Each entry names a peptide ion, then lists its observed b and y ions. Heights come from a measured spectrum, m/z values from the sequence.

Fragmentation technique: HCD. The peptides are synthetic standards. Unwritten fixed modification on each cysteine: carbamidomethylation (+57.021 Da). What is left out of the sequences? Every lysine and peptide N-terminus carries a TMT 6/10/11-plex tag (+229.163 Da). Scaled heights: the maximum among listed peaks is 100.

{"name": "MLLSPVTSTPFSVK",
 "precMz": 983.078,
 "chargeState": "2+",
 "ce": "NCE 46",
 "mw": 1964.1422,
 "msms": [[361.211,100,"b1"],[474.295,65,"b2"],[376.276,27,"y1"],[587.379,27,"b3"],[674.411,17,"b4"],[562.376,11,"y3"],[806.497,10,"y5"],[475.344,5,"y2"],[709.445,3,"y4"],[870.532,2,"b6"]]}

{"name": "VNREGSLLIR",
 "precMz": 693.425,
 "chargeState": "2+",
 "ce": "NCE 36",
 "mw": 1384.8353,
 "msms": [[175.119,100,"y1"],[1211.731,35,"b9"],[549.827,30,"b8(2+)"],[1098.647,23,"b8"],[606.369,20,"b9(2+)"],[493.285,14,"b7(2+)"],[658.425,14,"y6"],[787.467,11,"y7"],[985.563,11,"b7"],[329.239,9,"b1"],[288.203,8,"y2"],[529.309,6,"y9(2+)"],[599.383,6,"b3"],[728.425,6,"b4"],[443.282,5,"b2"],[401.287,3,"y3"],[472.288,3,"y8(2+)"],[514.371,3,"y4"],[1057.611,3,"y9"]]}

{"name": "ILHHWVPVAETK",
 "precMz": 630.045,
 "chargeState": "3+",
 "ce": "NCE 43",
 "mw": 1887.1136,
 "msms": [[593.397,100,"b3"],[456.338,58,"b2"],[343.254,39,"b1"],[365.732,28,"b4(2+)"],[677.403,26,"y4"],[873.524,25,"y6"],[477.323,24,"y2"],[376.276,20,"y1"],[730.456,15,"b4"],[606.366,12,"y3"],[776.472,7,"y5"],[458.771,6,"b5(2+)"],[508.306,6,"b6(2+)"],[297.202,2,"b3(2+)"],[916.535,2,"b5"],[972.593,2,"y7"]]}

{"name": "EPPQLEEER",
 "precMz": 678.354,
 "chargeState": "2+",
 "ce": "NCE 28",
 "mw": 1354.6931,
 "msms": [[359.213,100,"b1"],[997.495,71,"y8"],[499.251,44,"y8(2+)"],[304.162,35,"y2"],[175.119,19,"y1"],[1052.546,15,"b7"],[433.204,12,"y3"],[1181.589,10,"b8"],[681.377,9,"b4"],[923.504,9,"b6"],[456.266,6,"b2"],[794.461,5,"b5"],[900.442,4,"y7"],[450.725,3,"y7(2+)"],[675.331,2,"y5"],[562.247,1,"y4"],[803.389,1,"y6"]]}

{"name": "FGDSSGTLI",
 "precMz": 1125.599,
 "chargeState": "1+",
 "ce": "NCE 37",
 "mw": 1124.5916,
 "msms": [[549.287,100,"b3"],[377.239,26,"b1"],[881.420,17,"b7"],[636.319,16,"b4"],[780.373,16,"b6"],[434.260,14,"b2"],[723.351,12,"b5"],[994.504,5,"b8"],[245.186,1,"y2"]]}

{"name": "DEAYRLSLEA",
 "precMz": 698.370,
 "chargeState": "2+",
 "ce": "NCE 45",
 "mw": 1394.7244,
 "msms": [[545.277,100,"b3"],[474.240,62,"b2"],[345.197,54,"b1"],[708.340,30,"b4"],[432.724,22,"b5(2+)"],[1051.542,16,"y9"],[851.462,9,"y7"],[922.499,8,"y8"],[219.098,5,"y2"],[532.782,4,"b7(2+)"],[653.846,4,"b9(2+)"],[688.399,3,"y6"],[489.266,2,"b6(2+)"],[532.298,2,"y5"],[589.324,2,"b8(2+)"],[332.182,1,"y3"],[864.441,1,"b5"]]}

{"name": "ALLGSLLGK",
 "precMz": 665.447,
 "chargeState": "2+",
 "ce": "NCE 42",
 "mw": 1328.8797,
 "msms": [[301.207,100,"b1"],[414.291,77,"b2"],[433.297,51,"y2"],[527.375,26,"b3"],[546.381,26,"y3"],[671.429,26,"b5"],[803.519,24,"y6"],[376.276,21,"y1"],[584.397,15,"b4"],[784.513,15,"b6"],[916.603,12,"y7"],[659.465,10,"y4"],[897.597,9,"b7"],[746.497,8,"y5"],[1029.687,7,"y8"],[954.619,3,"b8"]]}

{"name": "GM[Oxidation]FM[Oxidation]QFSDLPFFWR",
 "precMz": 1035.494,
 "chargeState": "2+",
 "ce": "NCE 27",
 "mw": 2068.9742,
 "msms": [[865.472,100,"y6"],[1205.517,30,"b8"],[752.388,21,"y5"],[175.119,12,"y1"],[1318.601,9,"b9"],[1067.531,6,"y8"],[361.198,5,"y2"],[434.227,5,"b2"],[287.192,3,"b1"],[508.267,3,"y3"],[581.295,3,"b3"],[728.331,3,"b4"],[856.389,3,"b5"],[1214.599,2,"y9"],[1342.658,2,"y10"],[1636.762,1,"y12"]]}

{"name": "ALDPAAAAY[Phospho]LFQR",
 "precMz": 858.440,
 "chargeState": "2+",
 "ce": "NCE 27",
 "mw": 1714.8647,
 "msms": [[529.318,100,"b3"],[1187.561,58,"y10"],[414.291,8,"b2"],[301.207,7,"b1"],[175.119,6,"y1"],[768.445,4,"b6"],[1302.588,4,"y11"],[303.178,3,"y2"],[697.408,3,"b5"],[877.397,3,"y6"],[948.434,3,"y7"],[1019.471,3,"y8"],[1415.672,3,"y12"],[450.246,2,"y3"],[839.482,2,"b7"],[910.520,2,"b8"],[1413.702,2,"b11"],[806.360,1,"y5"],[1090.508,1,"y9"],[1266.633,1,"b10"],[1541.760,1,"b12"]]}